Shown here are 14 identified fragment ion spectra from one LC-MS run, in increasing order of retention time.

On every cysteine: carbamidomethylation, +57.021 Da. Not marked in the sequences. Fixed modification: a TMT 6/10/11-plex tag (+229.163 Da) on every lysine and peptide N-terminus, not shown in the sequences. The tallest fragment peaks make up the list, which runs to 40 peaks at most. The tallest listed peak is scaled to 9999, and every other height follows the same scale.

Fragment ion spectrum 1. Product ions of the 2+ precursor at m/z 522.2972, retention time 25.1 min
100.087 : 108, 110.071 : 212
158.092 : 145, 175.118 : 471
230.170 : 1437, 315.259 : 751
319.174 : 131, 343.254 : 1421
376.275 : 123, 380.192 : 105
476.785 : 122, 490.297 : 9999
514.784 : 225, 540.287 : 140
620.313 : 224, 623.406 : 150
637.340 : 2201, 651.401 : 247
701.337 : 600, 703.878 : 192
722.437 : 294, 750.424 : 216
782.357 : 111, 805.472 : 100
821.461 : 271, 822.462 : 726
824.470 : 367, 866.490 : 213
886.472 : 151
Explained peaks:
  175.12 y1
  701.34 y6
  343.25 b1
  651.40 b4
  722.44 b5
  158.09 y1-17
  540.29 y5-64
  637.34 y6-64
  805.47 b6-64
  315.26 a1
  623.41 a4
  490.30 p-64(2+)
  230.17 cleaved tag
Best candidate: LPPNAM(+15.99)R - very strong, 98%

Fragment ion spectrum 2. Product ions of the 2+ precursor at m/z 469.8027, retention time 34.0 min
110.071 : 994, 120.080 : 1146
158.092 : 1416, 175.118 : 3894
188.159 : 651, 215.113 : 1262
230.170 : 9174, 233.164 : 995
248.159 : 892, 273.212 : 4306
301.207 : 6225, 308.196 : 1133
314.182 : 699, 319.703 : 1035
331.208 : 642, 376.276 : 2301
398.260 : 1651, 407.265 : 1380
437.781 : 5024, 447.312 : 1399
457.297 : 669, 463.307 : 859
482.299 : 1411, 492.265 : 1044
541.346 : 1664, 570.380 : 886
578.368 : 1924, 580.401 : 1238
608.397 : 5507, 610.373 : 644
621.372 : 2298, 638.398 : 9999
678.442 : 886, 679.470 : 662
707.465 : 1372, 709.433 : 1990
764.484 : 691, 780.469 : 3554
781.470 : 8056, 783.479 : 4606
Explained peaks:
  175.12 y1
  331.21 y3
  541.35 y5
  638.40 y6
  319.70 y6(2+)
  301.21 b1
  398.26 b2
  608.40 b4
  707.47 b5
  764.48 b6
  158.09 y1-17
  215.11 y2-17
  314.18 y3-17
  621.37 y6-17
  273.21 a1
  580.40 a4
  679.47 a5
  308.20 int PPL
  407.27 int PPLV
  230.17 cleaved tag
Best candidate: APPLVGR - very strong, 99%

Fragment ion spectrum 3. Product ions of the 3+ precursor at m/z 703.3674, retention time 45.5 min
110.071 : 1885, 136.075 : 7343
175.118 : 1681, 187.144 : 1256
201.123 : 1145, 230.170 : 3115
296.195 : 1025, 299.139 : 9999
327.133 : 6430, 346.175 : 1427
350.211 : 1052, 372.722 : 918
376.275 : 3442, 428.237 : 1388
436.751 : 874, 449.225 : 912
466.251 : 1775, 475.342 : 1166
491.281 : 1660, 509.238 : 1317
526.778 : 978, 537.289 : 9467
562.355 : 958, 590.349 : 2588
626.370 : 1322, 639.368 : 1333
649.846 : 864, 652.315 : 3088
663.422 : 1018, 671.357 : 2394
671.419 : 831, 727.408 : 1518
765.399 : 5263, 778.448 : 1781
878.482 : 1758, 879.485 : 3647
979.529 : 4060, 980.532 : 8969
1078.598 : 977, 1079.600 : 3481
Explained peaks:
  376.28 y1
  475.34 y2
  663.42 y4
  778.45 y5
  491.28 b2
  590.35 b3
  727.41 b4
  428.24 b5(2+)
  526.78 b7-18(2+)
  562.36 a3
  110.07 imm. H
  230.17 cleaved tag
Best candidate: FNVHQQSEMDTSVK - very strong, 99%

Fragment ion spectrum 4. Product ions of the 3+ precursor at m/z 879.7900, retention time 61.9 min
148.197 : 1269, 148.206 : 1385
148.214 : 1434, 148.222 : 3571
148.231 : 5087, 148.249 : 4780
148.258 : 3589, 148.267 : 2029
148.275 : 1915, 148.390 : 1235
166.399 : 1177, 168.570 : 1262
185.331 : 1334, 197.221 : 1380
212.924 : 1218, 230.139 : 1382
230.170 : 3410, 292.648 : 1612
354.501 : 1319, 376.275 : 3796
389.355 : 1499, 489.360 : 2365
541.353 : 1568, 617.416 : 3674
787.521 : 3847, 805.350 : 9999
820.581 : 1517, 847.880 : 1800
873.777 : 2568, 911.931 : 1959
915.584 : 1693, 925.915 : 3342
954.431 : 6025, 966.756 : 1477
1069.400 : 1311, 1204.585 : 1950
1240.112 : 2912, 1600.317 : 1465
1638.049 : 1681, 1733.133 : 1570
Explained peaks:
  376.28 y1
  489.36 y2
  617.42 y3
  787.52 y5
  915.58 y6
  805.35 b12(2+)
  925.92 b14(2+)
  954.43 b15(2+)
  873.78 p-18(3+)
  230.17 cleaved tag
Best candidate: TQSEREEACSSDLQGIQLK - strong, 90%

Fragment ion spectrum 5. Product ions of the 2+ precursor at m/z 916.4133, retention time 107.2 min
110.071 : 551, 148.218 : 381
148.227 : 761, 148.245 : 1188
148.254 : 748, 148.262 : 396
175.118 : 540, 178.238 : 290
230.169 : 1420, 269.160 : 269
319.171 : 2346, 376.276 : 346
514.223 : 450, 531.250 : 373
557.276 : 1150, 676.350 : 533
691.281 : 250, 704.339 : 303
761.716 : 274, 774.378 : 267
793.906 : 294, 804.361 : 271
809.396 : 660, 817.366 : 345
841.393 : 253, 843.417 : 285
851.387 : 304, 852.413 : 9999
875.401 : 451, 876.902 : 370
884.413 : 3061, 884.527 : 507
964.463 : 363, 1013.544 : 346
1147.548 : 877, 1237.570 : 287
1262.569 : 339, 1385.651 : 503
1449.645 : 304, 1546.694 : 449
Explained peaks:
  175.12 y1
  319.17 y3
  531.25 y5
  691.28 y6
  804.36 y7
  514.22 y5-17
  1147.55 y10-64
  557.28 b3-64
  704.34 b4-64
  964.46 b6-64
  1237.57 b8-64
  1449.65 b10-64
  884.41 p-64(2+)
  230.17 cleaved tag
Best candidate: M(+15.99)EDFM(+15.99)LLCPDGSR - strong, 90%

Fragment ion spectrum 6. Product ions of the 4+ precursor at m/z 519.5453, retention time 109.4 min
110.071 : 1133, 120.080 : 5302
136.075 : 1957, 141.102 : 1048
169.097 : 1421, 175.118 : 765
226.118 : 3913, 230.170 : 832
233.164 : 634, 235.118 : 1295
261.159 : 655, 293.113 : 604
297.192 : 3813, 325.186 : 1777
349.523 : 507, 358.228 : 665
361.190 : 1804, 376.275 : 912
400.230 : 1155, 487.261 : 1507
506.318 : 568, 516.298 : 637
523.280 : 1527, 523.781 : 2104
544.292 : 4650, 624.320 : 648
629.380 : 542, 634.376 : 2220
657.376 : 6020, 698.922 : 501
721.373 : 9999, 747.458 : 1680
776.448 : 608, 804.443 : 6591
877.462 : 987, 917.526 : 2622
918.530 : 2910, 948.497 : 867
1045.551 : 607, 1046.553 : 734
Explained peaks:
  175.12 y1
  400.23 y3
  487.26 y4
  624.32 y5
  721.37 y6
  361.19 y6(2+)
  877.46 y8
  948.50 y9
  1045.55 y10
  523.28 y10(2+)
  358.23 b1
  544.29 b3
  657.38 b4
  804.44 b5
  917.53 b6
  516.30 a3
  629.38 a4
  776.45 a5
  141.10 int PA-28
  169.10 int PA
  226.12 int PQ
  233.16 int IF-28
  235.12 int PH
  261.16 int IF
  325.19 int PAGV
  110.07 imm. H
  120.08 imm. F
  230.17 cleaved tag
  918.53 b6 isotope
  1046.55 y10 isotope
Best candidate: QGEIFLLPAGVPHSPQR - very strong, 99%

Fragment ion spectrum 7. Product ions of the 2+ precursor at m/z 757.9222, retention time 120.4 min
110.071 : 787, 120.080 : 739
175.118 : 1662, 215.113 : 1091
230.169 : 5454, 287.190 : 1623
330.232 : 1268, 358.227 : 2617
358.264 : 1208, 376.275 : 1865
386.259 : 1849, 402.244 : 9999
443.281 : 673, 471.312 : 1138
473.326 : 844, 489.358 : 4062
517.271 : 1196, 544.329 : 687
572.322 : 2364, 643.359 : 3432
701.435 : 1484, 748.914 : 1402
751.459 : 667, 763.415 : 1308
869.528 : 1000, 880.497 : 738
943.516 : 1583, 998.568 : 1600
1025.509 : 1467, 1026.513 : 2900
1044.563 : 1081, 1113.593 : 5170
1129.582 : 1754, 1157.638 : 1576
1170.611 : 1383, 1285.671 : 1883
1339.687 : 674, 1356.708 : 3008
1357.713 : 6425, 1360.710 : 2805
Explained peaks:
  175.12 y1
  402.24 y4
  517.27 y5
  943.52 y9
  1129.58 y11
  287.19 b1
  386.26 b2
  443.28 b3
  572.32 b4
  643.36 b5
  869.53 b7
  998.57 b8
  1113.59 b9
  1170.61 b10
  215.11 y2-17
  358.26 a2
  544.33 a4
  748.91 p-18(2+)
  230.17 cleaved tag
Best candidate: GVGEALLEDGLGR - very strong, 99%

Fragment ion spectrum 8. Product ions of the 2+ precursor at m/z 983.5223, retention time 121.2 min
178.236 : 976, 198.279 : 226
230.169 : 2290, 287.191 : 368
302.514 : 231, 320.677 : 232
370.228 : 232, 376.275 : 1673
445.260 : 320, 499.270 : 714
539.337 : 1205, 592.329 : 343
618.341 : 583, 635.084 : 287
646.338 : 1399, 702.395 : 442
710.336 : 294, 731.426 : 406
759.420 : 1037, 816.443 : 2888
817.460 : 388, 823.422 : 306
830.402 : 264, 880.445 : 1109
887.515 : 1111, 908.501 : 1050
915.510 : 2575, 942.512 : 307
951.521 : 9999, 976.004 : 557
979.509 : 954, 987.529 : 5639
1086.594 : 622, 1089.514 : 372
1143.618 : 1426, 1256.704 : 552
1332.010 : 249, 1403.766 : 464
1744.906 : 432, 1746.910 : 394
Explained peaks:
  376.28 y1
  539.34 y2
  702.40 y3
  987.53 y6
  1086.59 y7
  1143.62 y8
  1256.70 y9
  1403.77 y10
  287.19 b1
  710.34 b4
  823.42 b5
  880.45 b6
  979.51 b7
  370.23 b2-64
  499.27 b3-64
  646.34 b4-64
  759.42 b5-64
  816.44 b6-64
  915.51 b7-64
  951.52 a7
  230.17 cleaved tag
Best candidate: GM(+15.99)EFLGVPSTYYK - very strong, 99%

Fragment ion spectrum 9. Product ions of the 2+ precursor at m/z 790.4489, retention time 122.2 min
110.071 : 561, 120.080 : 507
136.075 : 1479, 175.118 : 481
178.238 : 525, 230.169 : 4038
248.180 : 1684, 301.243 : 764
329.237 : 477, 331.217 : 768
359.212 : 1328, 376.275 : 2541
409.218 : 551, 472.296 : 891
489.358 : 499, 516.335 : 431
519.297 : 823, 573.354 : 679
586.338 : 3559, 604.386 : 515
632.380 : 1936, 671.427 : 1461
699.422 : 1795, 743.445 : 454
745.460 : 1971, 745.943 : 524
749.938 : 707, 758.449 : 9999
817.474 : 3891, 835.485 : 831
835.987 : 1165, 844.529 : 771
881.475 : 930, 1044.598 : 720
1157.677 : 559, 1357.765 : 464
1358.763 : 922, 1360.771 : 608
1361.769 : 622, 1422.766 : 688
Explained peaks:
  376.28 y1
  881.48 y6
  359.21 b1
  472.30 b2
  586.34 b3
  699.42 b4
  516.34 y3-64
  573.35 y4-64
  817.47 y6-64
  1044.60 y8-64
  331.22 a1
  671.43 a4
  758.45 p-64(2+)
  120.08 imm. F
  230.17 cleaved tag
Best candidate: ELNLPFGGM(+15.99)K - very strong, 99%

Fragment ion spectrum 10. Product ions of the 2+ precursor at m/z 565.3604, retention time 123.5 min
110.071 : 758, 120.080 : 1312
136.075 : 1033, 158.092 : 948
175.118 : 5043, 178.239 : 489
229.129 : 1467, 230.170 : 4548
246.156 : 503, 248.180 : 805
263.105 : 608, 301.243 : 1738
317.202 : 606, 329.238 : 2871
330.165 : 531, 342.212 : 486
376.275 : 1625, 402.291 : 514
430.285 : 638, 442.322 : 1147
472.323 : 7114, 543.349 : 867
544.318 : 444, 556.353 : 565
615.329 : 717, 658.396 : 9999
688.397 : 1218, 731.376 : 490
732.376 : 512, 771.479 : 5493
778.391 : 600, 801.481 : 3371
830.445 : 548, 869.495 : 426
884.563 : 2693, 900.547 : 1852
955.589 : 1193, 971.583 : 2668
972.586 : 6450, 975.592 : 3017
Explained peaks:
  175.12 y1
  246.16 y2
  472.32 y4
  688.40 y6
  801.48 y7
  329.24 b1
  442.32 b2
  658.40 b4
  771.48 b5
  884.56 b6
  158.09 y1-17
  229.13 y2-17
  342.21 y3-17
  301.24 a1
  556.35 p-18(2+)
  330.17 int ITD
  230.17 cleaved tag
Best candidate: VITDLLAR - very strong, 99%

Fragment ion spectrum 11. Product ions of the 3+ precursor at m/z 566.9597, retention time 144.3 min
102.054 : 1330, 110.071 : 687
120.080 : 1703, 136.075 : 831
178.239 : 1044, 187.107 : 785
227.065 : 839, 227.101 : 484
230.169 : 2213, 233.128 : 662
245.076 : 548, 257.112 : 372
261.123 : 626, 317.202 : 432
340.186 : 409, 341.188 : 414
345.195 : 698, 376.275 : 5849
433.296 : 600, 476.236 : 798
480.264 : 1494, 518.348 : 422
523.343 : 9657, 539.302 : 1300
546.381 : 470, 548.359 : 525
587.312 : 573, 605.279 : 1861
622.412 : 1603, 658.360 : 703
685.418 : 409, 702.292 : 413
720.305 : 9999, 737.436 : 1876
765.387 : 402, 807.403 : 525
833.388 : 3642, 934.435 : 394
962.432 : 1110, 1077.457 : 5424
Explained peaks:
  376.28 y1
  523.34 y2
  622.41 y3
  737.44 y4
  345.20 b1
  476.24 b2
  605.28 b3
  720.31 b4
  833.39 b5
  962.43 b6
  1077.46 b7
  702.29 b4-18
  317.20 a1
  934.44 a6
  227.07 int ED-18
  245.08 int ED
  102.05 imm. E
  120.08 imm. F
  230.17 cleaved tag
Best candidate: DMEDLEDVFK - very strong, 99%

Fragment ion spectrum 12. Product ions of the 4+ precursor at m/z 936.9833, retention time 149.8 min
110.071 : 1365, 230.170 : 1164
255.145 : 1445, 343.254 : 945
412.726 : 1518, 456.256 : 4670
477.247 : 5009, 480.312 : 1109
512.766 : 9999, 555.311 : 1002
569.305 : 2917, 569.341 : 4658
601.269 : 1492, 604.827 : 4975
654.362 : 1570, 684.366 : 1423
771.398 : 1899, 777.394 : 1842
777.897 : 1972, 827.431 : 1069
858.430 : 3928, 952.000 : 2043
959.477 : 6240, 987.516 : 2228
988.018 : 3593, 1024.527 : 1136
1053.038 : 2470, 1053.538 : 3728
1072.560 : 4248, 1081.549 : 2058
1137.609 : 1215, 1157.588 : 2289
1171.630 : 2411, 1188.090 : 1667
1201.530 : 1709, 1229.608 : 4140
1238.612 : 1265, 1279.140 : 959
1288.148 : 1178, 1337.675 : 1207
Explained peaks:
  456.26 y4
  569.34 y5
  684.37 y6
  771.40 y7
  858.43 y8
  959.48 y9
  1072.56 y10
  1171.63 y11
  343.25 b1
  480.31 b2
  412.73 b5(2+)
  477.25 b6(2+)
  1024.53 b7
  512.77 b7(2+)
  1137.61 b8
  569.31 b8(2+)
  604.83 b9(2+)
  654.36 b10(2+)
  777.39 b12(2+)
  952.00 b15(2+)
  987.52 b16(2+)
  1053.04 b17(2+)
  1081.55 b18(2+)
  255.15 y2-17
  1229.61 b21-17(2+)
  1279.14 b22-17(2+)
  110.07 imm. H
  230.17 cleaved tag
  777.90 b12(2+) isotope
  988.02 b16(2+) isotope
  1053.54 b17(2+) isotope
Best candidate: IHSQEEALAVMDVLHAMGPDTVVITSSDLPSPR - very strong, 99%

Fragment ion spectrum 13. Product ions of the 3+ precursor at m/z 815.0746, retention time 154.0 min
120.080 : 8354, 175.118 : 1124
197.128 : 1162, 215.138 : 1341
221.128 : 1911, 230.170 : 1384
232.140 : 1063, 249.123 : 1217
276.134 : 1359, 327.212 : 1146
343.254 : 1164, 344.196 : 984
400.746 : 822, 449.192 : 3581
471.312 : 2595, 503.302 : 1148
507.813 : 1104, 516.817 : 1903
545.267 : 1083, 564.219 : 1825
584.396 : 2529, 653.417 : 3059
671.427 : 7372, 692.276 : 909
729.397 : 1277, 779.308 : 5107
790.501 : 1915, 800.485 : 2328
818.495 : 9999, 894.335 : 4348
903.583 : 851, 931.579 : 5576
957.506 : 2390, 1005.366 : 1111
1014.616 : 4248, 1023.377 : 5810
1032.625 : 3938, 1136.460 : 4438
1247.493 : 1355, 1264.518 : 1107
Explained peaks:
  175.12 y1
  449.19 y3
  564.22 y4
  692.28 y5
  779.31 y6
  894.34 y7
  1023.38 y8
  1136.46 y9
  1264.52 y10
  343.25 b1
  471.31 b2
  584.40 b3
  671.43 b4
  818.50 b5
  931.58 b6
  1032.63 b7
  1005.37 y8-18
  1247.49 y10-17
  653.42 b4-18
  800.49 b5-18
  1014.62 b7-18
  790.50 a5
  903.58 a6
  197.13 int IT-18
  215.14 int IT
  221.13 int TF-28
  249.12 int TF
  276.13 int FQ
  120.08 imm. F
  230.17 cleaved tag
Best candidate: LQLSFITFQLEDSQDCNR - very strong, 99%

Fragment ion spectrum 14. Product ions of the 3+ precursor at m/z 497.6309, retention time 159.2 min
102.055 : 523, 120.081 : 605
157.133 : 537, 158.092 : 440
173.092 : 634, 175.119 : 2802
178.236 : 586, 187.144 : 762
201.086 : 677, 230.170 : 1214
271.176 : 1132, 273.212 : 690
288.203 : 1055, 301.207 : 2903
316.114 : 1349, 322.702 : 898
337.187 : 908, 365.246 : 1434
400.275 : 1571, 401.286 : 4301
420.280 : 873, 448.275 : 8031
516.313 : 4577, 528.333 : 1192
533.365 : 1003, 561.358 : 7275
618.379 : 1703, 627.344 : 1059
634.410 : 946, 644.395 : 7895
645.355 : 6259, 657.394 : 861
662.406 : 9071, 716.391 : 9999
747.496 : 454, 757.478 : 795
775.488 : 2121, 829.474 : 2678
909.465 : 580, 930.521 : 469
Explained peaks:
  175.12 y1
  288.20 y2
  401.29 y3
  516.31 y4
  645.36 y5
  716.39 y6
  829.47 y7
  930.52 y8
  301.21 b1
  448.28 b2
  561.36 b3
  662.41 b4
  775.49 b5
  158.09 y1-17
  271.18 y2-17
  627.34 y5-18
  644.40 b4-18
  757.48 b5-18
  273.21 a1
  420.28 a2
  533.37 a3
  634.41 a4
  747.50 a5
  173.09 int AE-28
  201.09 int AE
  316.11 int AED
  102.06 imm. E
  120.08 imm. F
  230.17 cleaved tag
Best candidate: AFLTLAEDILR - very strong, 99%

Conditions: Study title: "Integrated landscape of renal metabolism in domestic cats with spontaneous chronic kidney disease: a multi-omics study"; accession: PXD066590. The sample material stems from Felis catus. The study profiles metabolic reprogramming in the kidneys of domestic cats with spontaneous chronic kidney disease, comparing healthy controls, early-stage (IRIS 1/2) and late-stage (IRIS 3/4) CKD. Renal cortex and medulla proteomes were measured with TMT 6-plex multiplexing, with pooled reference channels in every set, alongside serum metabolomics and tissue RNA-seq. Recorded for this sample: material: kidney cortex. The protein sample was treated with trypsin for digestion. The peptides were measured on Orbitrap Fusion Lumos.